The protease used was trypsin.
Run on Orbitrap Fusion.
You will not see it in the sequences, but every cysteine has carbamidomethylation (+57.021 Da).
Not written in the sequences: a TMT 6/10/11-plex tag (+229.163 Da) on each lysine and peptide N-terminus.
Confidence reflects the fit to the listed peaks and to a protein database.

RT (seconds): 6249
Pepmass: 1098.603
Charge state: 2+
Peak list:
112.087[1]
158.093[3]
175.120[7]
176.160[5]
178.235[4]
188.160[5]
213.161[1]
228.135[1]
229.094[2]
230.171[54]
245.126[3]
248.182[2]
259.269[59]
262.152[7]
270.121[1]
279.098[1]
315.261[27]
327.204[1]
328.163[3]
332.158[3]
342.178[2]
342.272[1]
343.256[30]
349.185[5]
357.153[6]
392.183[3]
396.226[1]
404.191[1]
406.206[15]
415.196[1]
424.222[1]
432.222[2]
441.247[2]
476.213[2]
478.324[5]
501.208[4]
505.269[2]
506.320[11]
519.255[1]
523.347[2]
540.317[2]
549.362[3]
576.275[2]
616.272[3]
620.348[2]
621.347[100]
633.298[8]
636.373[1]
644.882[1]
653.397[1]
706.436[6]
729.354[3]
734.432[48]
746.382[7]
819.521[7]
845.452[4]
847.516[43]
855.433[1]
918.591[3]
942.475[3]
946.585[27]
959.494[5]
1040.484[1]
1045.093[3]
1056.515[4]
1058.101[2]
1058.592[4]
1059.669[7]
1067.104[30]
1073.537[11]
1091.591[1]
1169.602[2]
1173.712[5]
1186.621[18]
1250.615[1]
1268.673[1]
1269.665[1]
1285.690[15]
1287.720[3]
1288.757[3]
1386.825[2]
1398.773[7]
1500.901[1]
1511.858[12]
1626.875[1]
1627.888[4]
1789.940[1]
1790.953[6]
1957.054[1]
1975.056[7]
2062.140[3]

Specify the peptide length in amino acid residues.
Residues: 18.

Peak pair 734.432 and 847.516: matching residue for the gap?
Subtraction gives 113.084, which matches the residue mass of leucine or isoleucine (L/I) (113.084).

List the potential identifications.
IYDLIVLNNVLGGSM[Oxidation]SSR (prob. 99%)

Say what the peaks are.
175.120 -> y1, 262.152 -> y2, 349.185 -> y3, 1250.615 -> y12, 343.256 -> b1, 506.320 -> b2, 621.347 -> b3, 734.432 -> b4, 847.516 -> b5, 946.585 -> b6, 1059.669 -> b7, 1173.712 -> b8, 1386.825 -> b10, 158.093 -> y1-NH3, 245.126 -> y2-NH3, 332.158 -> y3-NH3, 432.222 -> y4-CH4SO, 519.255 -> y5-CH4SO, 576.275 -> y6-CH4SO, 633.298 -> y7-CH4SO, 746.382 -> y8-CH4SO, 845.452 -> y9-CH4SO, 959.494 -> y10-CH4SO, 1073.537 -> y11-CH4SO, 1186.621 -> y12-CH4SO, 1285.690 -> y13-CH4SO, 1398.773 -> y14-CH4SO, 1511.858 -> y15-CH4SO, 315.261 -> a1, 478.324 -> a2, 706.436 -> a4, 819.521 -> a5, 918.591 -> a6, 213.161 -> internal IV, 228.135 -> internal LN, 229.094 -> internal NN, 279.098 -> internal YD, 327.204 -> internal VLN, 328.163 -> internal NNV, 342.178 -> internal LNN, 392.183 -> internal YDL, 441.247 -> internal VLNN, 505.269 -> internal YDLI, 112.087 -> R-NH3 immonium, 230.171 -> tag ion